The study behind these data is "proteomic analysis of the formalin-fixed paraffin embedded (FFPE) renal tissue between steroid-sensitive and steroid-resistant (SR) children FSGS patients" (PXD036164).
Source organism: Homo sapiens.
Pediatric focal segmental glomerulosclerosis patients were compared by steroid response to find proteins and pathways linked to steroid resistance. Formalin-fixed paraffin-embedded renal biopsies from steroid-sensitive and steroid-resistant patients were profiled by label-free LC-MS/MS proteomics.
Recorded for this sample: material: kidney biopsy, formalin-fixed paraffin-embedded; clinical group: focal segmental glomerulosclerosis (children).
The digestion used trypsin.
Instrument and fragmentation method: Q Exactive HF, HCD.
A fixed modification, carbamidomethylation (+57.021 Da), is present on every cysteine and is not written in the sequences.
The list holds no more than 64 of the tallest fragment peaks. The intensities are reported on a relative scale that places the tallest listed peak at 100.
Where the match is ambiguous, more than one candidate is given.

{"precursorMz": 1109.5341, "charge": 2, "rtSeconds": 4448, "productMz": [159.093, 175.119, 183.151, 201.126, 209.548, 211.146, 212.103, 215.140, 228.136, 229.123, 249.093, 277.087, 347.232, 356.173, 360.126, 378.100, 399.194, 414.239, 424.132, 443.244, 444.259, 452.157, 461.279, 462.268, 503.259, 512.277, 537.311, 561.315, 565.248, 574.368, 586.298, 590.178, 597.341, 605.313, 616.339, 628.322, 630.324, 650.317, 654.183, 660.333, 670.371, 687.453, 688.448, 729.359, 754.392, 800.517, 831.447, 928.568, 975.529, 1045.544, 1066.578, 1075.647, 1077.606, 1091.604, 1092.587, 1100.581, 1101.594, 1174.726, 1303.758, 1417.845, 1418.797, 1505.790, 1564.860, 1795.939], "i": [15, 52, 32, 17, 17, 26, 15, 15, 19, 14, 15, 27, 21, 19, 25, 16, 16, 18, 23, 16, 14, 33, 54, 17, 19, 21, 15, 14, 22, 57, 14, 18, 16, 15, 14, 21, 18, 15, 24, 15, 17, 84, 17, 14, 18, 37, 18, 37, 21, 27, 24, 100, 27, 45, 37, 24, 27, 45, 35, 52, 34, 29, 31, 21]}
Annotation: 347.232 = y3, 461.279 = y4, 574.368 = y5, 687.453 = y6, 800.517 = y7, 928.568 = y8, 1075.647 = y9, 1174.726 = y10, 1303.758 = y11, 1564.860 = y13, 277.087 = b2, 654.183 = b5, 831.447 = y14-H2O^2, 360.126 = b3-CH4SO, 590.178 = b5-CH4SO, 249.093 = a2, 378.100 = int(M[Oxidation]DD)
Possible identities: {"M[Oxidation]EM[Oxidation]DDFNEVFQILLNTVK": "confident"}
PTMs: oxidation on M1 and oxidation on M3; Chemical formula: C97H152N22O33S2; Intensity explained: 38%; Bonds covered: 11 of 17; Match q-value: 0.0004; Protein match: Protein diaphanous homolog 1 (DIAPH1, O60610); Protein positions: 385-402; Observed mass: 2217.054 Da; Order not fixed by the main ion series: M1-E2, M3-D5, F6-N7, T16-K18